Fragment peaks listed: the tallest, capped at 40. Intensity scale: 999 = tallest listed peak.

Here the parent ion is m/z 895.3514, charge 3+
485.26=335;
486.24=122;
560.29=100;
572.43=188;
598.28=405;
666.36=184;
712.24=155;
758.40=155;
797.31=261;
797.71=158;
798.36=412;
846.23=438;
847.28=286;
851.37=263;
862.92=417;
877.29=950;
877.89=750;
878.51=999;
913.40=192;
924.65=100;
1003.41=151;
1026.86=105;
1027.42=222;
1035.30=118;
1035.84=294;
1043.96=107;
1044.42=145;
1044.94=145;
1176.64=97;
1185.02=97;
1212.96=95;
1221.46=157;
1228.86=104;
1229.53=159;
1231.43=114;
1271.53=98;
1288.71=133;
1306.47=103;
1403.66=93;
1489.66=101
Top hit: NNSGYYHNSYDNNNNSNNPGSNSH
Assignment confidence: good
Molecular formula: C107H146N38O45
Error: +0.7 ppm
Bond coverage: 7 of 23
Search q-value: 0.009
Termini: one end was not made by the enzyme
Residues whose order the peaks leave open: G4-N14, S16-N17, P19-N22, S23-H24
Peaks accounted for: y6 = 598.28 | y7 = 712.24 | b15-H2O²⁺ = 877.29 | y9 = 913.40 | y10 = 1027.42 | b18²⁺ = 1043.96 | y21²⁺ = 1185.02 | b22-NH3²⁺ or b22-H2O²⁺ = 1212.96 | b22²⁺ = 1221.46 | y22²⁺ = 1228.86

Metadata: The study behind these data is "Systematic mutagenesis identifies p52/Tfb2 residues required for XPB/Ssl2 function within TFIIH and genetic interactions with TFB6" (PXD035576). Taxonomy: Saccharomyces cerevisiae. Sample conditions: material: Rad3-protein A immunoprecipitate (TFIIH) from whole-cell extract; medium: CSM minus leucine; extract: IgG pull-down, TEV elution, trypsin digest. Protease: trypsin. Data acquired on Orbitrap Eclipse. Low-resolution MS/MS; allow 0.5 m/z on fragment masses.